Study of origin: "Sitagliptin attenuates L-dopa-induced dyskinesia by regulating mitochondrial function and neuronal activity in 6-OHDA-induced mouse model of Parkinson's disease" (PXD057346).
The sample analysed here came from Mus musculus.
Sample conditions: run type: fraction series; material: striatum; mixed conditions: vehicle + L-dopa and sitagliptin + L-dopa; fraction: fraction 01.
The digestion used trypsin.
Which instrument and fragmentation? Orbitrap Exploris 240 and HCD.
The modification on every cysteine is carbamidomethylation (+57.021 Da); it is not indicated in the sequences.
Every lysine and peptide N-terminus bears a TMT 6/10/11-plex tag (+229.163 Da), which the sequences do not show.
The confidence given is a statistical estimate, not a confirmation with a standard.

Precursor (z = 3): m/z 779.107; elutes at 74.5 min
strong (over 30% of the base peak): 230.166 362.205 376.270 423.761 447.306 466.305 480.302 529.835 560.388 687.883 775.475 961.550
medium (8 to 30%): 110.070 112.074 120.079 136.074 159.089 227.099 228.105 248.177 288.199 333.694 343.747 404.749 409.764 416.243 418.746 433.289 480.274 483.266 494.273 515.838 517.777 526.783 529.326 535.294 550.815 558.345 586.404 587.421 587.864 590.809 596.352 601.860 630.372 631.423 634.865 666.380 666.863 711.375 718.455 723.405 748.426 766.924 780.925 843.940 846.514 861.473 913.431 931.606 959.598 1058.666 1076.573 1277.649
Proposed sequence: KVCIVGSGN(deam)WGSAIAK
Confidence: near certain, 99%
Modifications: deamidation on N9
Explained intensity: 57%
Cleavages seen: 15 of 15
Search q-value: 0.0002
Measured neutral mass: 2334.299 Da
Matched peaks: imm. W at 159.089, cleaved tag at 230.166, b2++ at 343.747, y1 at 376.270, b3++ at 423.761, y2 at 447.306, b4++ at 480.302, b5++ at 529.835, b6++ at 558.345, y3 at 560.388, b1 at 587.421, b7++ at 601.860, b8++ at 630.372, y4 at 631.423, b9++ at 687.883, y5 at 718.455, y6 at 775.475, b10++ at 780.925, b12-H2O++ at 843.940, b3 at 846.514, a4 at 931.606, b4 at 959.598, y7 at 961.550, b5 at 1058.666, y8 at 1076.573, y11 at 1277.649